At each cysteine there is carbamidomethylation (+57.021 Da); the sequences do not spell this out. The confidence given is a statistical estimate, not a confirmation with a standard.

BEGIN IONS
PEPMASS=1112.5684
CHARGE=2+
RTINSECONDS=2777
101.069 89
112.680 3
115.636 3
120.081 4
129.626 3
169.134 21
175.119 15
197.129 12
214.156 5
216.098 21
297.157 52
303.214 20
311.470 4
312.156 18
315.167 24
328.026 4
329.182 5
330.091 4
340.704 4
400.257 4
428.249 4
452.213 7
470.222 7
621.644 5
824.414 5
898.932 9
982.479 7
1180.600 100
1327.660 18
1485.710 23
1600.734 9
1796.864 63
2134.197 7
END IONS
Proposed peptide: VSQLPVDGTFPTGTTQYEKR (0.99)
Mods: none
Chemical formula: C98H154N26O33
Precursor mass error: +2.3 ppm
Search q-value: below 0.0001
Fragment annotation: 101.069 [imm(Q)], 120.081 [imm(F)], 169.134 [int PV-CO], 175.119 [y1], 197.129 [int PV], 216.098 [int SQ], 297.157 [b3-H2O], 303.214 [y2], 312.156 [int PVD], 315.167 [b3], 329.182 [int SQL], 428.249 [b4], 470.222 [int PVDGT], 824.414 [y6], 898.932 [y16²⁺], 982.479 [y8], 1180.600 [y10], 1327.660 [y11], 1485.710 [y13], 1600.734 [y14], 1796.864 [y16]

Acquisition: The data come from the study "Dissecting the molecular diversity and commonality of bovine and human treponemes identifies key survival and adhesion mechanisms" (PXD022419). Experimental condition: material: cell pellet. Enzyme: trypsin. Instrument for these spectra: Q Exactive.